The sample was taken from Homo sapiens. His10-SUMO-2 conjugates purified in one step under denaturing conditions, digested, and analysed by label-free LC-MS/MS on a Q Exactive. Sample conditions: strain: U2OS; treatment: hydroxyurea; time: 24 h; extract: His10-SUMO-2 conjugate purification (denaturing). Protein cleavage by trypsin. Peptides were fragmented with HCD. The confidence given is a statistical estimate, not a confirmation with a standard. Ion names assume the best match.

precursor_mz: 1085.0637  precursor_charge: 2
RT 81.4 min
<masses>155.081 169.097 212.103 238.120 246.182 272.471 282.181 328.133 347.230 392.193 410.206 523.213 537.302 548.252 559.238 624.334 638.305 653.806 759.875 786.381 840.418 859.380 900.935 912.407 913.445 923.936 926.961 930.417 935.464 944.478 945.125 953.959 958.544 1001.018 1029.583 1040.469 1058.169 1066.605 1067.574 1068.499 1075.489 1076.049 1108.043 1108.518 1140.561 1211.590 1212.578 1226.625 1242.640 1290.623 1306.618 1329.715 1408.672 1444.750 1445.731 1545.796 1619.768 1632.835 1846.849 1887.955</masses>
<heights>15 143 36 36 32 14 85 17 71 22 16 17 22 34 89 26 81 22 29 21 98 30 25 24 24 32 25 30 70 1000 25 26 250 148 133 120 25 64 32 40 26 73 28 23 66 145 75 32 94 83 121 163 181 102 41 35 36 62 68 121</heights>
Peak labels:
944.48 → y18^2+
958.54 → y8
1329.72 → y12
1001.02 → y19^2+
1211.59 → b13
169.10 → b2
1029.58 → y9
1887.96 → y18
1444.75 → y13
840.42 → b9
559.24 → internal PGTSTN[Deamidated]
282.18 → b3
1290.62 → b14-H2O
1076.05 → parent-H2O^2+
347.23 → y3
935.46 → y18-H2O^2+
1140.56 → b12
1632.84 → y15
1545.80 → y14
246.18 → y2
624.33 → b7
537.30 → b6
155.08 → internal PG
First choice: PALPGTSTN[Deamidated]SNVAPLC[Carbamidomethyl]QITVK
Assignment confidence: 99%
Mods: deamidation on N9 and carbamidomethylation on C16 | Theoretical neutral mass: 2168.1147 Da | Mass error: -0.9 ppm | Protein: Zinc finger and BTB domain-containing protein 38 (ZBTB38, Q8NAP3) | Neutral mass: 2168.113 Da | Stretches of unproven order: P1-A2, P4-T6, S10-V12, P14-I18, V20-K21